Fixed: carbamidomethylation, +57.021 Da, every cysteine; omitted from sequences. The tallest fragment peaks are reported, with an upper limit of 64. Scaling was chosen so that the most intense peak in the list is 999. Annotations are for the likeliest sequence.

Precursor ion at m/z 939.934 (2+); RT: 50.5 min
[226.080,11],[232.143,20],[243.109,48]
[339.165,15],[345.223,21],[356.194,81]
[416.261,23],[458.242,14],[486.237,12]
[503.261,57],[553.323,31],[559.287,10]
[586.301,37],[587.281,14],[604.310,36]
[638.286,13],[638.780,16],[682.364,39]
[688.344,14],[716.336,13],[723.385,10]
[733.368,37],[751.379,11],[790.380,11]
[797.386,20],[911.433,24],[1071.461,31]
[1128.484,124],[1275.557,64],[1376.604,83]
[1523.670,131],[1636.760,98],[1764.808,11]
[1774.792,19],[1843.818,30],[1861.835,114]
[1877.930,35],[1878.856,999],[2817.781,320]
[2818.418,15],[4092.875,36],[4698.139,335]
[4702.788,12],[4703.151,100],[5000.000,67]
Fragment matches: {"226.080": "b2-17", "232.143": "y2", "243.109": "b2", "339.165": "b3-17", "345.223": "y3", "356.194": "b3", "416.261": "y4", "486.237": "b4-17", "503.261": "b4", "553.323": "y5", "586.301": "b5-18", "587.281": "b5-17", "604.310": "b5", "638.286": "y11^2", "682.364": "y6", "723.385": "a6", "733.368": "b6-18", "751.379": "b6", "790.380": "b7-18", "797.386": "y7", "911.433": "y8", "1071.461": "y9", "1128.484": "y10", "1275.557": "y11", "1376.604": "y12", "1523.670": "y13", "1636.760": "y14", "1764.808": "y15", "1878.856": "precursor"}
Ranking:
  NQIFTFGCNDEHALGR | 99%
Elemental formula: C80H119N25O26S | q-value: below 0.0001 | Measured neutral mass: 1877.853 Da

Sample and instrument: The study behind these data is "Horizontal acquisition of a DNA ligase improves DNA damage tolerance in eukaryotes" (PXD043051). Species sampled: Adineta vaga. Proteins were cut into peptides with trypsin. Measurements were performed with timsTOF Pro as the instrument.